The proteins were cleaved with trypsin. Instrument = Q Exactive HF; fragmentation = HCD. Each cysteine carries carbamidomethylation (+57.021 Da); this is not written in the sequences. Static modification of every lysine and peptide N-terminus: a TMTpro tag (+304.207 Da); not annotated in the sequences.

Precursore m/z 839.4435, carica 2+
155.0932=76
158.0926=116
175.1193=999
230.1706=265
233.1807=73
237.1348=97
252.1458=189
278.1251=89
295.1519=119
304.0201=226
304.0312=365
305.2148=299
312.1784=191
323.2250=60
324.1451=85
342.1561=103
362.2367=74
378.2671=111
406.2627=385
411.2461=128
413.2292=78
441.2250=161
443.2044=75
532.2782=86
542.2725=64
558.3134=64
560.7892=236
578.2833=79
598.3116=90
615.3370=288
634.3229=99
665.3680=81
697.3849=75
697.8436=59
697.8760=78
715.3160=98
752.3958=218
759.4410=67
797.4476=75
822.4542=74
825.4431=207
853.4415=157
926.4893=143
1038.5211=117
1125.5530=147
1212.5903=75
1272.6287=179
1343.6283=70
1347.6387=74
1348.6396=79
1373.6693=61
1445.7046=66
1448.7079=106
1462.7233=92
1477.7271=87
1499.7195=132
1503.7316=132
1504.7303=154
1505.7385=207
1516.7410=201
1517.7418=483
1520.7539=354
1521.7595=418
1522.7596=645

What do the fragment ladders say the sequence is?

Precursor m/z 839.4435, charge 2+, neutral mass 1676.872 Da.

y series, read from the C-terminus, starting from water plus a proton (19.018):
y1 175.1193: +156.1015 = R
y2 312.1784: +137.0591 = H
y3 411.2461: +99.0677 = V
y4 558.3134: +147.0673 = F
y5 615.3370: +57.0236 = G
y6 752.3958: +137.0588 = H
y7 853.4415: +101.0457 = T
y9 1038.5211: +185.0796 = a gap (could be A + N, or G + Q, in either order)
y10 1125.5530: +87.0319 = S
y11 1272.6287: +147.0757 = F
From the final y ion to the full peptide (MH+): 405.25 = T with the terminal +304.21

b ions in order from the N-terminus, measured from a proton (1.007):
b1 406.2627: +405.2554 = T with the terminal +304.21
b(n) 697.3849: +291.1222 = a gap (could be Q + Y, in either order)
b(n) 825.4431: +128.0582 = Q
b(n) 926.4893: +101.0462 = T

From b 697.3849, y 1038.5211 and the neutral mass: 57.02 = G

Matched peptide: TFSGQTHGFVHR. Calculated mass: 1676.871 Da.

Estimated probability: 99%
Fragment matches:
m/z 175.1193: y1
m/z 406.2627: b1
m/z 305.2148: tag ion
m/z 615.3370: y5
m/z 560.7892: b8^2
m/z 752.3958: y6
m/z 825.4431: b5
m/z 312.1784: y2
m/z 1272.6287: y11
m/z 441.2250: int(HGFV)
m/z 853.4415: y7
m/z 1125.5530: y10
m/z 926.4893: b6
m/z 411.2461: y3
m/z 295.1519: y2-NH3
m/z 1038.5211: y9
m/z 158.0926: y1-NH3
m/z 378.2671: a1
m/z 342.1561: int(HGF)
m/z 634.3229: b9^2
m/z 598.3116: y5-NH3
m/z 532.2782: b7^2
m/z 443.2044: int(THGF)
m/z 697.3849: b4
m/z 797.4476: a5
m/z 558.3134: y4